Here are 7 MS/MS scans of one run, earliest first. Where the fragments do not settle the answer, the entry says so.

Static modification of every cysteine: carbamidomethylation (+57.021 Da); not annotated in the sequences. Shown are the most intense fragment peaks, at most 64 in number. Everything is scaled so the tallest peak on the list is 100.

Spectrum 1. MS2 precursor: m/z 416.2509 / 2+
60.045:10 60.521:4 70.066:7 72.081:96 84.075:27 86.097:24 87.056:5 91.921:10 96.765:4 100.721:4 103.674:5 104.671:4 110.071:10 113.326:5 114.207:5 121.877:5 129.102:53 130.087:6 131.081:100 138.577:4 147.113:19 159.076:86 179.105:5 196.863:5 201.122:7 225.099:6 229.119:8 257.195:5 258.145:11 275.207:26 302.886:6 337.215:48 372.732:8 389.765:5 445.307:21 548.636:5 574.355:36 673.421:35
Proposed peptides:
  SAVEAVKK [firm, 99%]
Chemical formula: C36H66N10O12 | Precursor mass error: +1.3 ppm | Intensity explained: 76% | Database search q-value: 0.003
What each peak is:
mz,ion
60.05,a1
72.08,imm V
129.10,y1-H2O
130.09,y1-NH3
131.08,a2
147.11,y1
159.08,b2
201.12,int. VE-CO
229.12,int. VE
257.20,y2-H2O
258.15,b3
275.21,y2
337.22,y6++
372.73,y7++
574.36,y5
673.42,y6

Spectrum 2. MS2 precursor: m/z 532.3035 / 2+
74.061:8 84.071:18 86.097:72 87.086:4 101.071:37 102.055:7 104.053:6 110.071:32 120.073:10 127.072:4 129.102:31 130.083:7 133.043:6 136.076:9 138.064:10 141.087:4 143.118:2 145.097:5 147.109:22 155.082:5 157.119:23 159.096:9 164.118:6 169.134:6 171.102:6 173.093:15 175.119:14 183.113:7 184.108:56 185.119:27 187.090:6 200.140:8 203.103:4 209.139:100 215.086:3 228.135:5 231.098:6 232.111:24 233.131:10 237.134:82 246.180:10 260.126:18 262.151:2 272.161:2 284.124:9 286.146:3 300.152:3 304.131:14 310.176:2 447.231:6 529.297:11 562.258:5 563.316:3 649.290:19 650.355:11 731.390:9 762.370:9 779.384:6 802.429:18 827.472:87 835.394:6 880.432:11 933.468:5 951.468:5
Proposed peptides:
  HVPVNIAGTR [tentative, 60%]
What each peak is:
mz,ion
74.06,imm T
86.10,imm L/I
110.07,imm H
175.12,y1
200.14,int. NI-CO
209.14,a2
228.14,int. NI
237.13,b2
529.30,b5-H2O
827.47,y8
Probable co-eluting peptide: IATESTLSSR (2+, m/z 532.78): y2 262.15, y5 563.32, y7 779.38, y8 880.43, y9 951.47

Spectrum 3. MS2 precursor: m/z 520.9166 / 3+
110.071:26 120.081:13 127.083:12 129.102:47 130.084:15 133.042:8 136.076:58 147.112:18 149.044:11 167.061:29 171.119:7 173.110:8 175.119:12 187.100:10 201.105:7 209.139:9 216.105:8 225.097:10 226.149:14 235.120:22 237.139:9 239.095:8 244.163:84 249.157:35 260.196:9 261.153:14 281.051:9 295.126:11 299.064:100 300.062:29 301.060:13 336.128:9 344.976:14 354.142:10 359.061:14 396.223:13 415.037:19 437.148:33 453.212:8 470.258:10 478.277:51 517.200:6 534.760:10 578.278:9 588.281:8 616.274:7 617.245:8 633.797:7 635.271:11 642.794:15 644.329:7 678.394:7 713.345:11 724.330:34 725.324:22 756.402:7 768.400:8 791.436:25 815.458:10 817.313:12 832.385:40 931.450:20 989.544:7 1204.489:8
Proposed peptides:
  IYESHVGMSSPEPK [firm, 99%]
Chemical formula: C68H105N17O23S | Precursor mass error: -0.7 ppm | Intensity explained: 39% | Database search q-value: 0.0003
What each peak is:
mz,ion
110.07,imm H
129.10,y1-H2O
136.08,imm Y
147.11,y1
244.16,y2
249.16,a2
336.13,int. ESH-H2O
354.14,int. ESH
470.26,y4
517.20,int. YESH
534.76,y10++
578.28,y11++
633.80,y12-H2O++
642.79,y12++
644.33,y6
724.33,y13++
832.39,y8
931.45,y9

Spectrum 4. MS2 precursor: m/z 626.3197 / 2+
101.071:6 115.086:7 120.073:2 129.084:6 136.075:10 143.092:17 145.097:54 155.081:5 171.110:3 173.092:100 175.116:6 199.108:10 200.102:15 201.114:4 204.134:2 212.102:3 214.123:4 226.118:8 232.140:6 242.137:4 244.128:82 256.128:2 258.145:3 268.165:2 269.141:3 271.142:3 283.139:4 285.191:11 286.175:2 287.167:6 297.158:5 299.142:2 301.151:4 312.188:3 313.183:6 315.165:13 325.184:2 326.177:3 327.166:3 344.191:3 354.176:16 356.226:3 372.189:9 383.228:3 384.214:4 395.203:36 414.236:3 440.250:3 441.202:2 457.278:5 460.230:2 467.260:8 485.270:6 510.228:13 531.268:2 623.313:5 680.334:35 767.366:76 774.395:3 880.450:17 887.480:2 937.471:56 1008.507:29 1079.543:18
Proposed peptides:
  TAAAGLSGIDYGR [firm, 99%]
Chemical formula: C53H86N16O19 | Precursor mass error: -0.5 ppm | Intensity explained: 82% | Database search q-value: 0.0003
What each peak is:
mz,ion
136.08,imm Y
145.10,a2
155.08,b2-H2O
173.09,b2
175.12,y1
200.10,int. AAG
226.12,b3-H2O
232.14,y2
244.13,b3
258.15,int. GLS
271.14,int. AAAG
297.16,b4-H2O
313.18,int. AAGL
315.17,b4
344.19,a5
354.18,b5-H2O
372.19,b5
395.20,y3
457.28,a6
460.23,y9-H2O++
467.26,b6-H2O
485.27,b6
510.23,y4
531.27,y11-H2O++
623.31,y5
680.33,y6
767.37,y7
880.45,y8
937.47,y9
1008.51,y10
1079.54,y11

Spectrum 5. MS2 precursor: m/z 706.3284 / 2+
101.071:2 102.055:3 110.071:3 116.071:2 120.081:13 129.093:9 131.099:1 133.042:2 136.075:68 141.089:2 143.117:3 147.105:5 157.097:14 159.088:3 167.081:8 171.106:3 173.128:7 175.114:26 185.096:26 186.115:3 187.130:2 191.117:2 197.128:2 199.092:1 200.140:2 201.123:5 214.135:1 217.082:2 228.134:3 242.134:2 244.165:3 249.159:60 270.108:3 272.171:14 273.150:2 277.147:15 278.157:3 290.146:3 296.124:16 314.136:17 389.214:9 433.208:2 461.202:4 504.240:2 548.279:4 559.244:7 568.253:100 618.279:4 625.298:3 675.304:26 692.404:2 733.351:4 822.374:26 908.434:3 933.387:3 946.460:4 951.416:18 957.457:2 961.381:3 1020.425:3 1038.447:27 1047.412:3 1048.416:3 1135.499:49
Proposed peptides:
  YLPSEFGNDVDR [firm, 99%]
Chemical formula: C62H90N16O22 | Precursor mass error: +0.5 ppm | Intensity explained: 67% | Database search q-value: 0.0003
What each peak is:
mz,ion
102.06,imm E
120.08,imm F
136.08,imm Y
217.08,int. SE
249.16,a2
290.15,y2
296.12,int. PSE-H2O
314.14,int. PSE
389.21,y3
461.20,int. PSEF
504.24,y4
559.24,y10-H2O++
568.25,y10++
618.28,y5
675.30,y6
822.37,y7
951.42,y8
1038.45,y9
1135.50,y10

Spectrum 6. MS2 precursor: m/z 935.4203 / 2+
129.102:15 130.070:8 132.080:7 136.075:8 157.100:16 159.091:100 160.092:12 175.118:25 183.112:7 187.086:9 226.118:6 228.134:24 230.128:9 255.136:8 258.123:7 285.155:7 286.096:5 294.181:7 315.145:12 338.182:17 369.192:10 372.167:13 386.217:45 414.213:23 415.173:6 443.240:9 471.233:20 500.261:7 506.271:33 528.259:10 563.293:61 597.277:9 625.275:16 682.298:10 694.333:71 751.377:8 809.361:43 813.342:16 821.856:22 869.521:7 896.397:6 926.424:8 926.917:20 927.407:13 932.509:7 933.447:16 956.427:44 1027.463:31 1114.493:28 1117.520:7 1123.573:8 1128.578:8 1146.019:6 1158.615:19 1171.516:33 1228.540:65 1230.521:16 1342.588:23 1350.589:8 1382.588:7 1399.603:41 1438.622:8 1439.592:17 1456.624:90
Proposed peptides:
  VGAWGGNGGSAFDMGPAYR [firm, 99%]
Chemical formula: C82H116N24O25S | Precursor mass error: -0.2 ppm | Intensity explained: 80% | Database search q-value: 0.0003
What each peak is:
mz,ion
129.10,a2
136.08,imm Y
159.09,imm W
175.12,y1
226.12,int. GPA
228.13,b3
230.13,int. AW-CO
258.12,int. AW
315.15,int. GAW
338.18,y2
372.17,int. GAWG
386.22,a4
414.21,b4
415.17,int. WGGN
443.24,a5
471.23,b5
500.26,a6
506.27,y4
528.26,b6
563.29,y5
625.28,b7-NH3
682.30,b8-NH3
694.33,y6
809.36,y7
813.34,y16-NH3++
821.86,y16++
896.40,b11-H2O
956.43,y8
1027.46,y9
1114.49,y10
1171.52,y11
1228.54,y12
1342.59,y13
1382.59,y14-NH3
1399.60,y14
1438.62,y15-H2O
1439.59,y15-NH3
1456.62,y15

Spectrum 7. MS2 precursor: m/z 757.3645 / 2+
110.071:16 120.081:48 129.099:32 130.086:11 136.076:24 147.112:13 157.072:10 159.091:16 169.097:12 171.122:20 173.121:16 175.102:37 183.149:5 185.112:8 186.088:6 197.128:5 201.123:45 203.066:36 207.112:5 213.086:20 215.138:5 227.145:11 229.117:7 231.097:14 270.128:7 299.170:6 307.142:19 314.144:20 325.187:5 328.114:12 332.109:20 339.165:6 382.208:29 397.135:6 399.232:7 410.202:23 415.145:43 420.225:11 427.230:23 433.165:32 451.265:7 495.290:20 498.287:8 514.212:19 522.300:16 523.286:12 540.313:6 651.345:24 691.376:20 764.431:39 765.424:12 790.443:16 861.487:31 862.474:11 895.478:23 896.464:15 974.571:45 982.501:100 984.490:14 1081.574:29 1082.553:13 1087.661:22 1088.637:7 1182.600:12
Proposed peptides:
  SDETVSMIEAYLR [firm, 99%]
Chemical formula: C64H104N16O24S | Precursor mass error: +0.9 ppm | Intensity explained: 32% | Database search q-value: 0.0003
What each peak is:
mz,ion
136.08,imm Y
203.07,b2
332.11,b3
415.15,b4-H2O
451.27,y3
514.21,b5-H2O
522.30,y4
651.35,y5
764.43,y6
895.48,y7
982.50,y8
1081.57,y9
1182.60,y10

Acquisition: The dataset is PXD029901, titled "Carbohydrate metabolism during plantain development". organism=Musa AAB Group. Lyophilized fruit pulp; phenol extraction with ammonium acetate precipitation; 20 µg protein trypsin digested, C18 spin column cleanup; Ultimate 3000 UPLC with Q Exactive Orbitrap; label-free quantification in Progenesis with Mascot search. Experimental condition: material: fruit pulp; extract: phenol extraction, ammonium acetate precipitation, tryptic digest. The digesting enzyme was trypsin. Source instrument: Q Exactive.